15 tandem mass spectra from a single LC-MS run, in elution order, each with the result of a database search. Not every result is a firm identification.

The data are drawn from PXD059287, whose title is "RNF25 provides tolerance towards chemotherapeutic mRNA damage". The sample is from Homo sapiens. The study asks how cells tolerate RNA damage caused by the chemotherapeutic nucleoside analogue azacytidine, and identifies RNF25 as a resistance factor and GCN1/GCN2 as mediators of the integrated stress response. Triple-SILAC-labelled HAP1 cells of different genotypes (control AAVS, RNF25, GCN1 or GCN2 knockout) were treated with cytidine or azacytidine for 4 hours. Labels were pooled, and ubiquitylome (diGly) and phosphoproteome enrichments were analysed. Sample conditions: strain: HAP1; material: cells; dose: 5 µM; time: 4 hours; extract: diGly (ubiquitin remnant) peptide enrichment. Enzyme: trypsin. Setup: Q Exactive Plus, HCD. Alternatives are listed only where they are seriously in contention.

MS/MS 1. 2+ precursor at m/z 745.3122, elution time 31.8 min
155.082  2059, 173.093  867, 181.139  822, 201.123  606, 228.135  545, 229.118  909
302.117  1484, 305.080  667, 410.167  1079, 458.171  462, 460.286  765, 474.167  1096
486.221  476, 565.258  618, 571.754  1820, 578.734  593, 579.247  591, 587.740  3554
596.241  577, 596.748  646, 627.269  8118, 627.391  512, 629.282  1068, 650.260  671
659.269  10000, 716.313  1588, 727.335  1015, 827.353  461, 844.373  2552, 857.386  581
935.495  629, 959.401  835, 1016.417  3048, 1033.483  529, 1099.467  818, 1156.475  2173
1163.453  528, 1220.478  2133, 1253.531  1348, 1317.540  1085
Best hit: TAPGM[+15.9949]GDQSGC[+125.0477]YR[+6.0201]
ID confidence: high
Could also be: none
Precursor neutral mass: 1488.610 Da
Peak identities:
y11 2+	659.269
y11-CH4SO 2+	627.269
y8	1016.417
y6	844.373
y10-CH4SO	1156.475
y10	1220.478
b2-H2O	155.082
y5	716.313
internal PGM[+15.9949]	302.117
y11-CH4SO	1253.531
internal PGM[+15.9949]GD	474.167
y11	1317.540
y4	629.282
b2	173.093
y7	959.401
y1	181.139
y11-H2O 2+	650.260
y9	1163.453
y6-NH3	827.353

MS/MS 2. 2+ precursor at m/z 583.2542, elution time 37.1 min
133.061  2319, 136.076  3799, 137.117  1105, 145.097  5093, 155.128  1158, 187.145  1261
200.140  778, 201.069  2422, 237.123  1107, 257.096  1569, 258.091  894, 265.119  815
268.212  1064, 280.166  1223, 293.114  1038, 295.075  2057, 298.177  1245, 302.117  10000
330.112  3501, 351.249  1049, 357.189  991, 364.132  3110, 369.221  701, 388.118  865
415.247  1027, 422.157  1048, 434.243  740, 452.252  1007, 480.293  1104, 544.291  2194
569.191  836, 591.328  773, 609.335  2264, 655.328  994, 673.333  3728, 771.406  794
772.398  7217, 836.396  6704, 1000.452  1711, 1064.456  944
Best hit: TC[+125.0477]YEEM[+15.9949]LK[+8.0142]
ID confidence: high
Could also be: none
Species: Homo sapiens
Precursor neutral mass: 1164.494 Da
Peak identities:
a2	302.117
y6-CH4SO	772.398
y6	836.396
Y immonium	136.076
y5	673.333
b2	330.112
y5-CH4SO	609.335
y4	544.291
y7-CH4SO	1000.452
y1	155.128
y1-H2O	137.117
y4-CH4SO	480.293
y2	268.212
y3-CH4SO	351.249
internal YEE	422.157
internal YE	293.114
y3	415.247
y5-H2O	655.328
y7	1064.456
internal YEEM[+15.9949]	569.191
internal YE-CO	265.119

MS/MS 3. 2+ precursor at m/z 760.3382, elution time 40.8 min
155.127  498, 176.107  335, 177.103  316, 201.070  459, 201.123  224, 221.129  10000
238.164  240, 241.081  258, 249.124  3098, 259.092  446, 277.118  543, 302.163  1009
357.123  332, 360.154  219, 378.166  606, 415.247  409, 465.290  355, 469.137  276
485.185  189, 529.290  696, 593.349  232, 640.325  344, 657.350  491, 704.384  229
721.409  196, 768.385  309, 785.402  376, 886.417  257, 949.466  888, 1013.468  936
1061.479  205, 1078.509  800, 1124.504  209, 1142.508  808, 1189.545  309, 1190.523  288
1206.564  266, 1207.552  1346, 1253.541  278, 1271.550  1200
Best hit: TFEEC[+125.0477]QQNLM[+15.9949]K[+8.0142]
ID confidence: high
Could also be: none
Species: Homo sapiens
Precursor neutral mass: 1518.662 Da
Peak identities:
a2	221.129
b2	249.124
y9-CH4SO	1207.552
y9	1271.550
y2	302.163
y7	1013.468
y7-CH4SO	949.466
y8	1142.508
y8-CH4SO	1078.509
y4	529.290
b3	378.166
internal FE	277.118
y1	155.127
y5	657.350
internal EE	259.092
y3	415.247
y6	785.402
y4-CH4SO	465.290
y5-NH3	640.325
internal C[+125.0477]Q	357.123
y6-NH3	768.385
y9-H2O	1253.541
internal EE-H2O	241.081
y2-CH4SO	238.164
y5-CH4SO	593.349
b3-H2O	360.154
y8-H2O	1124.504
y6-CH4SO	721.409
internal C[+125.0477]QQ	485.185

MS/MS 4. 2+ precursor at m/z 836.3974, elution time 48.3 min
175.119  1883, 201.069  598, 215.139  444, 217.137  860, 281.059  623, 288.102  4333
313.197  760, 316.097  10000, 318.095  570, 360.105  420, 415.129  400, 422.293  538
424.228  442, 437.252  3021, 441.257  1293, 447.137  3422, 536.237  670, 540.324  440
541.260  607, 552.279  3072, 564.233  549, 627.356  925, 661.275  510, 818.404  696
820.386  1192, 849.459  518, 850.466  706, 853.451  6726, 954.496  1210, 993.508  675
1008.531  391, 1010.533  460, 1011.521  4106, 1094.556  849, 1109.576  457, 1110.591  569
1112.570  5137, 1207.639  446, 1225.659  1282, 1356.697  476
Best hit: SC[+125.0477]MLTGTPESVQSAK[+8.0142]
ID confidence: high
Could also be: none
Species: Homo sapiens
Precursor neutral mass: 1670.780 Da
Peak identities:
b2	316.097
y8	853.451
y11	1112.570
a2	288.102
y10	1011.521
b3	447.137
y4	441.257
y12	1225.659
y9	954.496
y6	627.356
y11-H2O	1094.556
y3	313.197
y10-H2O	993.508
internal PESVQ	541.260
b5	661.275
y13	1356.697
y12-H2O	1207.639
internal LT	215.139
y4-NH3	424.228
y5	540.324
internal C[+125.0477]M	360.105

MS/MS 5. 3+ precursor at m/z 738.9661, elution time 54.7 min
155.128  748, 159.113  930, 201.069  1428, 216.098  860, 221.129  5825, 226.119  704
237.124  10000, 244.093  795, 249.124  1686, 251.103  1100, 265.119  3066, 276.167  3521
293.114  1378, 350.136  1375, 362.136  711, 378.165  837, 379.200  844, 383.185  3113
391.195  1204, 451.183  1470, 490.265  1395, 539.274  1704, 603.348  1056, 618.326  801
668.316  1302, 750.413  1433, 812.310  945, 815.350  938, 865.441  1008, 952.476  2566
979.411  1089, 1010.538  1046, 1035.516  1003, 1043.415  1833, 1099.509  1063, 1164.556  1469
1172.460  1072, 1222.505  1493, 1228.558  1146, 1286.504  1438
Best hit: TYADYESVNEC[+125.0477]M[+15.9949]EGVC[+125.0477]K[+8.0142]
ID confidence: high
Could also be: none
Species: Homo sapiens
Precursor neutral mass: 2213.876 Da
Peak identities:
a2	237.124
y2	383.185
b2	265.119
b9	1043.415
y4	539.274
y9-CH4SO	1222.505
b4	451.183
y9	1286.504
internal YE	293.114
internal YAD	350.136
y5	668.316
y7-CH4SO	979.411
b10	1172.460
b7-H2O	812.310
y6	815.350
internal NE-CO	216.098
internal NE	244.093
y1	155.128

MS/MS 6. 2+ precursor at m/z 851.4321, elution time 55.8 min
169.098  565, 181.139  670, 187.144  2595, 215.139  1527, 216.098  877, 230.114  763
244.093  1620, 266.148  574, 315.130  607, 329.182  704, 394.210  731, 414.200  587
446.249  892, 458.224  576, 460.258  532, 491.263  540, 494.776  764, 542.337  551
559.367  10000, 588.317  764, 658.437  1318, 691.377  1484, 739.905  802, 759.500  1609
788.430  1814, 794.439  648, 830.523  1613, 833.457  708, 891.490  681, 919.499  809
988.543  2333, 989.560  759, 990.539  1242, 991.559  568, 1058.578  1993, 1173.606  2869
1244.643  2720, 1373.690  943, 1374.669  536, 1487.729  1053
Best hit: TLNEADC[+125.0477]ATVPPAIR[+6.0201]
ID confidence: high
Could also be: none
Species: Homo sapiens
Precursor neutral mass: 1700.850 Da
Peak identities:
y5	559.367
y10	1173.606
y11	1244.643
a2	187.144
y9	1058.578
internal NE	244.093
y8	830.523
b2	215.139
y6	658.437
y13	1487.729
y12	1373.690
internal NE-CO	216.098
b3	329.182
y1	181.139
internal NEA	315.130
b4	458.224
internal PPA	266.148
internal PA	169.098
y5-NH3	542.337

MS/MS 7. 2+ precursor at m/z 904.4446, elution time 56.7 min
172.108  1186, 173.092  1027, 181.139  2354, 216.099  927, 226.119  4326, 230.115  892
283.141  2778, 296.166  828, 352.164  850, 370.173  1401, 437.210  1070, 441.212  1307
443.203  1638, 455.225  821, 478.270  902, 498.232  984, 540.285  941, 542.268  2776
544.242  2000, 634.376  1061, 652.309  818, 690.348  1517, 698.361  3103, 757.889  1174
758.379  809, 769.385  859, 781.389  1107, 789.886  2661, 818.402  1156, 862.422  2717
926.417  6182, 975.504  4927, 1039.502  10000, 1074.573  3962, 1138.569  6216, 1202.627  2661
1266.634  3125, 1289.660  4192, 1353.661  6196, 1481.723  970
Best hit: TAGPQSQVLC[+125.0477]GVVM[+15.9949]DR[+6.0201]
ID confidence: high
Could also be: none
Species: Homo sapiens
Precursor neutral mass: 1806.875 Da
Peak identities:
y8	1039.502
y9	1138.569
y11	1353.661
y7	926.417
y8-CH4SO	975.504
internal PQ	226.119
y11-CH4SO	1289.660
y9-CH4SO	1074.573
y6	698.361
internal GPQ	283.141
y4	542.268
y7-CH4SO	862.422
y13 2+	789.886
y10-CH4SO	1202.627
y1	181.139
y3	443.203
internal GPQS	370.173
internal PQSQ	441.212
y13-CH4SO 2+	757.889
y14 2+	818.402
b5-H2O	437.210
b2	173.092
y12	1481.723
internal QS	216.099
y4-CH4SO	478.270
b3	230.115
b8	769.385
y2	296.166
b5	455.225
b7-H2O	652.309

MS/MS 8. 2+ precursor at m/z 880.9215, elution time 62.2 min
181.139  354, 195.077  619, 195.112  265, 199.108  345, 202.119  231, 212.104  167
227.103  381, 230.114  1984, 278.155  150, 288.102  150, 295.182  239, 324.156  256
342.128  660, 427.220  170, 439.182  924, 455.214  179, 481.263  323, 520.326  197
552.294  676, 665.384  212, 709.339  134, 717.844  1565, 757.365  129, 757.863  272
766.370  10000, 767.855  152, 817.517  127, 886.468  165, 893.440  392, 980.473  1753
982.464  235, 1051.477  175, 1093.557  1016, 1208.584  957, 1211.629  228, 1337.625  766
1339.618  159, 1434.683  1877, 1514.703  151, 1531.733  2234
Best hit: TQPPEDISC[+125.0477]IAWNR[+6.0201]
ID confidence: high
Could also be: none
Species: Homo sapiens
Precursor neutral mass: 1759.828 Da
Peak identities:
y12 2+	766.370
y12	1531.733
b2	230.114
y11	1434.683
y7	980.473
y11 2+	717.844
y8	1093.557
y9	1208.584
internal PPED	439.182
y10	1337.625
y4	552.294
internal PED	342.128
y6	893.440
internal PE	227.103
y1	181.139
internal PE-CO	199.108
y3	481.263
y12-NH3 2+	757.863
internal PP	195.112
internal PPE	324.156
y2	295.182
a2	202.119
y5	665.384
internal PEDI	455.214
b2-H2O	212.104
y12-NH3	1514.703
y2-NH3	278.155
y12-H2O 2+	757.365

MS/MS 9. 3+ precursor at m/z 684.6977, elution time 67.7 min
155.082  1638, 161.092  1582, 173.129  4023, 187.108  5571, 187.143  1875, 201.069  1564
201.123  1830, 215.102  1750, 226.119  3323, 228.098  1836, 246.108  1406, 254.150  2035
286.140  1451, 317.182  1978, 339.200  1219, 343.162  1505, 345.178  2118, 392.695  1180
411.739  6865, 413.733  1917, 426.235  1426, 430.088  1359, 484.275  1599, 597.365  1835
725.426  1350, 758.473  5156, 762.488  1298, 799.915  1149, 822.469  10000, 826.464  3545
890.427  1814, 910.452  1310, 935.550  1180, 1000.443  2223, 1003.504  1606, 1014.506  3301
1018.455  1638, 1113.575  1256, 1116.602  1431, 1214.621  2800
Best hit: TSGVVTSC[+125.0477]TGVLPQLSM[+15.9949]VK[+4.0251]
ID confidence: high
Could also be: none
Species: Homo sapiens
Precursor neutral mass: 2051.071 Da
Peak identities:
y7	822.469
y7 2+	411.739
y7-CH4SO	758.473
b10-H2O	1000.443
b4	345.178
a4	317.182
b3-H2O	228.098
y5	597.365
b10	1018.455
y4	484.275
a2	161.092
b5-H2O	426.235
b3	246.108
y6	725.426
y8	935.550

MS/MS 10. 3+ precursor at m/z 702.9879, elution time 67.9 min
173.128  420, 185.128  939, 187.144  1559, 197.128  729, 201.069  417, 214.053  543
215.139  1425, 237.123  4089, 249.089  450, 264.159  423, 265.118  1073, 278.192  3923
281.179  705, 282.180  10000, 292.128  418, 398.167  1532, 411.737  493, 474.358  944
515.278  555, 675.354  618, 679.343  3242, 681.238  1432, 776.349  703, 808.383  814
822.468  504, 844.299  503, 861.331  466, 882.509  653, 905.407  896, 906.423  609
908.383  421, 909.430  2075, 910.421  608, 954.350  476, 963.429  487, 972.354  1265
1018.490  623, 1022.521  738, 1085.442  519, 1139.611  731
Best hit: TM[+15.9949]GFC[+125.0477]YQILTEPNADPR[+10.0083]
ID confidence: high
Could also be: none
Species: Homo sapiens
Precursor neutral mass: 2105.942 Da
Peak identities:
y2	282.180
y6	679.343
y8	909.430
internal LT-CO	187.144
internal PNAD	398.167
b5	681.238
internal LT	215.139
b7	972.354
y1	185.128
y7	808.383
y9	1022.521
internal LT-H2O	197.128
b8	1085.442
b6	844.299
b7-H2O	954.350
b2	249.089
internal YQ	292.128

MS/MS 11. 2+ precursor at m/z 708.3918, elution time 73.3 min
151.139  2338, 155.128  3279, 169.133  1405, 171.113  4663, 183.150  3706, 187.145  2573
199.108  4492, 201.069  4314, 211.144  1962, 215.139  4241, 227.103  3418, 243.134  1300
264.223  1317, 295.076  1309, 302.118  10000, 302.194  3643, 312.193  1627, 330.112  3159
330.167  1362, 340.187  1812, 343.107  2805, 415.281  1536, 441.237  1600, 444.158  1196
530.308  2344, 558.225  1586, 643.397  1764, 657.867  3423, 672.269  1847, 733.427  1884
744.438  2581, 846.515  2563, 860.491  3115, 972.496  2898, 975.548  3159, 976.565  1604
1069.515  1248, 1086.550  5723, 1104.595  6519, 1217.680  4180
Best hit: TPLEELC[+125.0477]LQIK[+4.0251]
ID confidence: high
Could also be: none
Species: Homo sapiens
Precursor neutral mass: 1414.769 Da
Peak identities:
y8	1104.595
a2	171.113
b2	199.108
y9	1217.680
y10 2+	657.867
y7	975.548
y6	846.515
y1	151.139
y5	733.427
internal PLE	340.187
b3	312.193
b4	441.237
y2	264.223

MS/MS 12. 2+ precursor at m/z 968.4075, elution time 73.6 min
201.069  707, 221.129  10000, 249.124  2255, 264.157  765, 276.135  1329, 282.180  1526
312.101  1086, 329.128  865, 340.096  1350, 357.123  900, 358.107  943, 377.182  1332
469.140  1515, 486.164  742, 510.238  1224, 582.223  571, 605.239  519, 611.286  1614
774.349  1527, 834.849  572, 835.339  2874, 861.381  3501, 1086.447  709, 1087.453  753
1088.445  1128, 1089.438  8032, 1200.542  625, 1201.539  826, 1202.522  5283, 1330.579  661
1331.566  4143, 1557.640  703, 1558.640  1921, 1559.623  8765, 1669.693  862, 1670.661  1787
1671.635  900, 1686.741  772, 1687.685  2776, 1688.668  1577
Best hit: TFQC[+125.0477]ELC[+125.0477]SYTC[+125.0477]PR[+10.0083]
ID confidence: high
Could also be: none
Species: Homo sapiens
Precursor neutral mass: 1934.800 Da
Peak identities:
a2	221.129
y10	1559.623
y7	1089.438
y8	1202.522
y9	1331.566
y6	861.381
y11-H2O 2+	835.339
y11	1687.685
b2	249.124
y11-NH3	1670.661
y4	611.286
y5	774.349
y2	282.180
internal C[+125.0477]E-H2O	340.096
b3	377.182
internal FQ	276.135
y3	510.238
internal C[+125.0477]E	358.107
internal QC[+125.0477]	357.123
internal QC[+125.0477]-CO	329.128
internal QC[+125.0477]E	486.164
b4	605.239

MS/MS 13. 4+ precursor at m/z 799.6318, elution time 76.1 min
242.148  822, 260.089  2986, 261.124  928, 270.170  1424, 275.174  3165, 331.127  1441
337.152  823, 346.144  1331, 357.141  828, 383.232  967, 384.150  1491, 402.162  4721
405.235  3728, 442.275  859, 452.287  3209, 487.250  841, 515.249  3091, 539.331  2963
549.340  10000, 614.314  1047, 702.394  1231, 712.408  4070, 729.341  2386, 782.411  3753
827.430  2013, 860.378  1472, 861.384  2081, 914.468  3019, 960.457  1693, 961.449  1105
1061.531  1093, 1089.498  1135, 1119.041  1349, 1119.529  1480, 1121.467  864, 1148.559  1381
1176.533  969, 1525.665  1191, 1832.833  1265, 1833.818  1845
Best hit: SGDAAIVDMVPGK[+114.0429]PM[+15.9949]C[+125.0477]VESFSDYPPLGR isolated at M+2
ID confidence: moderate
Could also be: none
Precursor neutral mass: 3194.498 Da (M+2 peak)
Peak identities:
b5	402.162
b6	515.249
b3	260.089
y5	539.331
b8	729.341
b9 M+1	861.384
b5-H2O	384.150
b9	860.378
b4	331.127
y5 2+	270.170
internal VDM	346.144
y6	702.394
b7	614.314
y4	442.275
a6	487.250

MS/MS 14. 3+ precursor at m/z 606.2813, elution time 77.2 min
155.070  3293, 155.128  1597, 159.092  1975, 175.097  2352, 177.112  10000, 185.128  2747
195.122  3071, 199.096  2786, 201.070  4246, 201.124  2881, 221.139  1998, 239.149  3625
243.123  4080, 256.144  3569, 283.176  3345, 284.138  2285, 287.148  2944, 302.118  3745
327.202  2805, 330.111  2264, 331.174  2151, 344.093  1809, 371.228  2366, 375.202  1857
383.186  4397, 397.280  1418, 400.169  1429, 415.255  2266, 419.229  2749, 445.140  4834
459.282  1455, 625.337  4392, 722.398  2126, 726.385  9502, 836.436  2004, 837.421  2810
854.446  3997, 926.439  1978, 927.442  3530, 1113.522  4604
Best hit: TC[+125.0477]DLEEFQTC[+125.0477]LVR[+10.0083]
ID confidence: high
Could also be: none
Species: Homo sapiens
Precursor neutral mass: 1815.822 Da
Peak identities:
y5	726.385
b3	445.140
y8-NH3	1113.522
y4	625.337
y6	854.446
a2	302.118
y6-NH3	837.421
y1	185.128
b2	330.111
y6-H2O	836.436
y3	397.280

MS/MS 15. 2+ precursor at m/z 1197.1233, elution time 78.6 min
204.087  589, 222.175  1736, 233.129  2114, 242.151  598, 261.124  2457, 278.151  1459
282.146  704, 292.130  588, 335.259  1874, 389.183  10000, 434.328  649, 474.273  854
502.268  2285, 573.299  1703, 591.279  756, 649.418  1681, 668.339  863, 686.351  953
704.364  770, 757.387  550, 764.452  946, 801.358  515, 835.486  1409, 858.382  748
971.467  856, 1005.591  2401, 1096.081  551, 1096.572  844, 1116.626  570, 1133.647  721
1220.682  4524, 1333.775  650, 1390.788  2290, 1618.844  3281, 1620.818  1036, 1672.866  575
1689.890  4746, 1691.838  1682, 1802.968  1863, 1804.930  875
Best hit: TTPYQIAC[+125.0477]GISQGLADNTVIAK[+4.0251]
ID confidence: high
Could also be: none
Species: Homo sapiens
Precursor neutral mass: 2392.232 Da
Peak identities:
internal PYQ	389.183
y16	1689.890
y12	1220.682
y15	1618.844
internal PY	261.124
y10	1005.591
y14	1390.788
internal PYQI	502.268
internal PY-CO	233.129
y3	335.259
y17	1802.968
y2	222.175
y6	649.418
y8	835.486
b6-H2O	686.351
y7	764.452
b6	704.364
b5	591.279
y11	1133.647
b3-H2O	282.146
y13	1333.775
y4	434.328
internal QI	242.151
internal YQ	292.130
y16-NH3	1672.866
y11-NH3	1116.626
y20 2+	1096.081
b7-H2O	757.387
internal PYQIAC[+125.0477]	801.358